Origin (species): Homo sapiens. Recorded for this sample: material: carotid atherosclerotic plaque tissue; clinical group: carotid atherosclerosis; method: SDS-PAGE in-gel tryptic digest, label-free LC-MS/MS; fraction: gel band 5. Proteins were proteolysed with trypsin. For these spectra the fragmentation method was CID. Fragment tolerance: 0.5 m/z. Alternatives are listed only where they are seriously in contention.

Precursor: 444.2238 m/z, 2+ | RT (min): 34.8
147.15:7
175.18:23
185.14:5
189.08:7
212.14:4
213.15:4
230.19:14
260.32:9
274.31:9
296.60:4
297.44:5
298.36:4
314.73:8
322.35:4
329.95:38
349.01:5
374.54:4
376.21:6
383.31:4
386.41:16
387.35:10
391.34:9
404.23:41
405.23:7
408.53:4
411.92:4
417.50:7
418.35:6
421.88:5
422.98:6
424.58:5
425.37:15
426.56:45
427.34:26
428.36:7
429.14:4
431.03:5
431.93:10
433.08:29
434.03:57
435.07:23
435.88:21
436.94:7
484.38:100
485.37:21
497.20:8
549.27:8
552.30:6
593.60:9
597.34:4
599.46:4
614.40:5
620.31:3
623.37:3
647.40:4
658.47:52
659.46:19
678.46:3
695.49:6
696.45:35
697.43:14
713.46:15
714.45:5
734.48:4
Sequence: DNC[+71.0371]PLVR 0.90
Modifications: propionamide on C3
Chemical formula: C36H62N12O12S
Mass error: -0.0 ppm
Matched intensity: 45%
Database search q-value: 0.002
Protein match: Cartilage oligomeric matrix protein (COMP, P49747)
Protein positions: 326-332
Precursor neutral mass: 886.433 Da
Stretches of unproven order: D1-N2
Interpreted peaks: 175.18 [y1]; 212.14 [b2-H2O]; 213.15 [b2-NH3]; 230.19 [b2]; 274.31 [y2]; 329.95 [y5 2+]; 376.21 [a3]; 387.35 [y3]; 404.23 [b3]; 405.23 [b3 isotope]; 484.38 [y4]; 485.37 [y4 isotope]; 597.34 [b5-NH3]; 614.40 [b5]; 658.47 [y5]; 659.46 [y5 isotope]; 695.49 [b6-H2O]; 713.46 [b6]; 714.45 [b6 isotope]